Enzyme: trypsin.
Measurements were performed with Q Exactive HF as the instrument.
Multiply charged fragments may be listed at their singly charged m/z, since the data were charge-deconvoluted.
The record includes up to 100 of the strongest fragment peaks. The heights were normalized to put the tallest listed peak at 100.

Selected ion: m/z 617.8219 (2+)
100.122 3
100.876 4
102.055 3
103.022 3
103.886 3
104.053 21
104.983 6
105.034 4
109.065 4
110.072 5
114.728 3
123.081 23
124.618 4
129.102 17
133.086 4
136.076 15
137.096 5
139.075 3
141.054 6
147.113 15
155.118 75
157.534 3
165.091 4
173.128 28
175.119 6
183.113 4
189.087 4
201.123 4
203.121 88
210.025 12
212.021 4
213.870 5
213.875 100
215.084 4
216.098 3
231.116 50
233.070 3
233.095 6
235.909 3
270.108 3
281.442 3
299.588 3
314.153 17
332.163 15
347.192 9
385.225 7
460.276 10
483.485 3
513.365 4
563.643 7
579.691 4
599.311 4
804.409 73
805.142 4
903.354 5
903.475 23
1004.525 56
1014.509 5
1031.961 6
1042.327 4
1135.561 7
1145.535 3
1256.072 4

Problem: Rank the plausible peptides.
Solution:
1) VMTVSQELAEK [confident]

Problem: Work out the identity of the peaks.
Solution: 147.113 -> y1 | 347.192 -> y3 | 460.276 -> y4 | 804.409 -> y7 | 903.475 -> y8 | 1004.525 -> y9 | 1135.561 -> y10 | 231.116 -> b2 | 332.163 -> b3 | 129.102 -> y1-H2O | 314.153 -> b3-H2O | 203.121 -> a2 | 173.128 -> internal TV-CO | 183.113 -> internal TV-H2O | 201.123 -> internal TV | 215.084 -> internal MT-H2O | 216.098 -> internal SQ | 233.095 -> internal MT | 102.055 -> imm. E | 104.053 -> imm. M

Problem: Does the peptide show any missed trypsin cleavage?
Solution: Missed sites: 0.

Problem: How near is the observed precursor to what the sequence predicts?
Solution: The mass error is +1.4 ppm, as the calculated m/z is 617.8210.

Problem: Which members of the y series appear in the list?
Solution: y1, y3, y4, y7, y8, y9 and y10.